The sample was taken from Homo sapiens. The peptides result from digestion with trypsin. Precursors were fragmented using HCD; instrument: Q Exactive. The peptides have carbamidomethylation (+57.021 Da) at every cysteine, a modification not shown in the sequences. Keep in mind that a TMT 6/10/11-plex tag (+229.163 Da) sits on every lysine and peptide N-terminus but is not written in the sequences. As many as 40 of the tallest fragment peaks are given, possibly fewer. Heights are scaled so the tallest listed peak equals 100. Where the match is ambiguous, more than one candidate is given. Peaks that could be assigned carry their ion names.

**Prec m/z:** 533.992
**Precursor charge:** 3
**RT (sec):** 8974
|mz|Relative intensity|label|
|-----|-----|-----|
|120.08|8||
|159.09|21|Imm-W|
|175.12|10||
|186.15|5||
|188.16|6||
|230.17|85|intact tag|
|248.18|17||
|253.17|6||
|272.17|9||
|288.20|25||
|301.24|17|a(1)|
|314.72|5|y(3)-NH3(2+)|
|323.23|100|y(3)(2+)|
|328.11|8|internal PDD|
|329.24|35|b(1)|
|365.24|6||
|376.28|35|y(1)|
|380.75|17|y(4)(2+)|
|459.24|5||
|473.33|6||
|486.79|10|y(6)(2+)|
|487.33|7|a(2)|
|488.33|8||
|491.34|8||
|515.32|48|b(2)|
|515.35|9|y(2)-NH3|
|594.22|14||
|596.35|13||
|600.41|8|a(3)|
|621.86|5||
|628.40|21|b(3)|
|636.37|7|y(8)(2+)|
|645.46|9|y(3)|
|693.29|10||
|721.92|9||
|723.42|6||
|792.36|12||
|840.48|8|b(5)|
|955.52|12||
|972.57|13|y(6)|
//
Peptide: VWIPDDLRK, probability 0.99
Modified residues: only the fixed ones | Matched intensity: 70% | Cleavages seen: 6 of 8 | Protein: Peroxisomal ATPase PEX1 (PEX1, O43933) | Organism: Homo sapiens | Neutral mass: 1598.954 Da